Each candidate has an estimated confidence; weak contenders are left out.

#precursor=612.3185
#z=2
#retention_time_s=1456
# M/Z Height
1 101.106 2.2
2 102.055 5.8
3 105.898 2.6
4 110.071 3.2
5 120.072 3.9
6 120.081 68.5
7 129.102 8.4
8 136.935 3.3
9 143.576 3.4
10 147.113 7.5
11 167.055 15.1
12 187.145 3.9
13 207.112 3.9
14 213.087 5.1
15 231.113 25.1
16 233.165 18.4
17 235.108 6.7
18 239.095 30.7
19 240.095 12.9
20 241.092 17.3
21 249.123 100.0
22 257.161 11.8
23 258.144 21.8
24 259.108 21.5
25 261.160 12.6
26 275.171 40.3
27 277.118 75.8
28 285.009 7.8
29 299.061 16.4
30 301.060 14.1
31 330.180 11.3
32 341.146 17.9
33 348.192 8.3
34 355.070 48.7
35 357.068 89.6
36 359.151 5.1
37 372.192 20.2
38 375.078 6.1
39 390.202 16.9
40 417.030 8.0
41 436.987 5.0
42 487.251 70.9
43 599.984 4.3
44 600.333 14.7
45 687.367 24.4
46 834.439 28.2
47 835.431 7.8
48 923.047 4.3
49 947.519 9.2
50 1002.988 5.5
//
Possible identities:
1) EFLFSLPDQK - secure, 99%
Mods: none
Error: -0.8 ppm
Matched intensity: 65%
Bond coverage: 8 of 9
Measured neutral mass: 1222.622 Da
Residues whose order the peaks leave open: E1-F2
Explained peaks:
mz,ion
249.123,a2
277.118,b2
487.251,y4
120.081,immonium F
275.171,y2
834.439,b7
687.367,y6
258.144,y2-NH3
259.108,b2-H2O
372.192,b3-H2O
233.165,FL-CO internal
341.146,PDQ internal
390.202,b3
600.333,y5
261.160,FL internal
257.161,y2-H2O
330.180,LFS-H2O internal
947.519,y8
129.102,y1-H2O
348.192,LFS internal
147.113,y1
235.108,FS internal
102.055,a1
213.087,PD internal
207.112,FS-CO internal
101.106,immonium K

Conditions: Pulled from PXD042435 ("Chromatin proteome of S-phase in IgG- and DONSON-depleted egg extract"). The origin of the sample is Xenopus laevis. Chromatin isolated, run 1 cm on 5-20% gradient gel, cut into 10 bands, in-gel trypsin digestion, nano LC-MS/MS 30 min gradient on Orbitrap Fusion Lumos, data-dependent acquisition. Conditions of this sample: material: egg extract replicating chromatin; fraction: band 04. Peptides were produced with trypsin as the protease. The mass spectrometer was Orbitrap Fusion Lumos.